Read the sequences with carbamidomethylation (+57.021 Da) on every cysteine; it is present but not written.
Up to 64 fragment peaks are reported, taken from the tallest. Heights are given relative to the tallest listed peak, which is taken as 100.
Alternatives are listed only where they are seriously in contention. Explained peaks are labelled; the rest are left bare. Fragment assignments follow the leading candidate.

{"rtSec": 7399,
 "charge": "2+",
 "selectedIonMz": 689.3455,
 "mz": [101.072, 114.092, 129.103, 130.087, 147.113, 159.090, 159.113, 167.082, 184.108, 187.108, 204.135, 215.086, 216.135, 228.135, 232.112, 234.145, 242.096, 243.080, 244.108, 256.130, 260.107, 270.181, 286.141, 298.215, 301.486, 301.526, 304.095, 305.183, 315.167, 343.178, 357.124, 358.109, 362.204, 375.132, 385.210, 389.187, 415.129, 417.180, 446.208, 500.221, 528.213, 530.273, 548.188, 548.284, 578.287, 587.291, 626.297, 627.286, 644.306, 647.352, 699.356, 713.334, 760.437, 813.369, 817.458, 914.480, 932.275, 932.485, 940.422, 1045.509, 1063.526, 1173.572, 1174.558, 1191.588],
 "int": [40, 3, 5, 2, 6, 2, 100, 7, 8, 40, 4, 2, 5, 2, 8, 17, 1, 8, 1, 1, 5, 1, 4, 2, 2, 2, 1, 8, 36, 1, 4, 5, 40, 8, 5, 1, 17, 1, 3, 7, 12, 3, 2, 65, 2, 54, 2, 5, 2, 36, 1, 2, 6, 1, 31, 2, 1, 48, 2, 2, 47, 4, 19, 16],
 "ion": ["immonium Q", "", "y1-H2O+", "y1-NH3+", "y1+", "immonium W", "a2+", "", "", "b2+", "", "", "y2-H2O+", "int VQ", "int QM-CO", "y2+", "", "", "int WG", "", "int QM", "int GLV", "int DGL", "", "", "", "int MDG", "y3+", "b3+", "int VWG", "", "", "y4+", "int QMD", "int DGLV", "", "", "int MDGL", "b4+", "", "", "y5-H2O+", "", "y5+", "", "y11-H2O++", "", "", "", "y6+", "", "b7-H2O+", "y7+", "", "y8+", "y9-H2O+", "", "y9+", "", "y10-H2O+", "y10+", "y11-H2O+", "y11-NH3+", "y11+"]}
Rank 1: SVQMDGLVWGASK (confident, 99%)
Precursor mass error: +0.4 ppm
Intensity explained: 87%
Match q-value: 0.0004
Protein match: Elongation factor 1-delta (EEF1D, A0A8V0Y744)
Location: 685-697
Taxon: Gallus gallus
Neutral mass: 1376.676 Da

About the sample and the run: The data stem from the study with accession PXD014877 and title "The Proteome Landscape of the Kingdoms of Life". Digest: trypsin. Fragmentation was carried out by HCD, with Q Exactive as the instrument.